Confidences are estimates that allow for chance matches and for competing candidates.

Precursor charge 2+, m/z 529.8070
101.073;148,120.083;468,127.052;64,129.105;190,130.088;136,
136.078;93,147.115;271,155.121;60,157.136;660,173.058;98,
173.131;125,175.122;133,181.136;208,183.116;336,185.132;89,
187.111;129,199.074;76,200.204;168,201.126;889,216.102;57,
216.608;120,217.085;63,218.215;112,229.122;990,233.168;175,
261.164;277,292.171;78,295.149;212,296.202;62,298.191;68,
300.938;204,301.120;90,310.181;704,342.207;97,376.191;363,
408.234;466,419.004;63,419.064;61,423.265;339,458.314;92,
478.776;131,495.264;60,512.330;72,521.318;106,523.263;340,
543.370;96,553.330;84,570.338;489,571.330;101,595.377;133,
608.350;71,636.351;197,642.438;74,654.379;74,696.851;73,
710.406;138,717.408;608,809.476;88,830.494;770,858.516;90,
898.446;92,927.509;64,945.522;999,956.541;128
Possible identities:
* IDLFFLYK	99%
Monoisotopic mass: 1057.5848 Da | Precursor error: +13.8 ppm | Matched intensity: 67% | Cleavages seen: 7 of 7 | Precursor neutral mass: 1057.599 Da | Residues whose order the peaks leave open: none
Assignments:
| m/z | ion |
|---|---|
| 120.083 | immonium F |
| 129.105 | y1-H2O |
| 130.088 | y1-NH3 |
| 136.078 | immonium Y |
| 147.115 | y1 |
| 201.126 | a2 |
| 229.122 | b2 |
| 233.168 | internal LF-CO |
| 261.164 | internal LF |
| 292.171 | y2-H2O |
| 295.149 | internal FF |
| 310.181 | y2 |
| 342.207 | b3 |
| 376.191 | internal DLF |
| 408.234 | internal LFF |
| 423.265 | y3 |
| 521.318 | internal LFFL |
| 523.263 | internal DLFF |
| 570.338 | y4 |
| 608.350 | a5 |
| 636.351 | b5 |
| 717.408 | y5 |
| 830.494 | y6 |
| 927.509 | y7-H2O |
| 945.522 | y7 |

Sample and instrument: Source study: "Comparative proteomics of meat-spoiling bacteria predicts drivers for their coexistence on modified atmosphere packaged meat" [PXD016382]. Proteins were subjected to digestion with trypsin. Acquisition details: instrument Q Exactive HF-X, fragmentation HCD.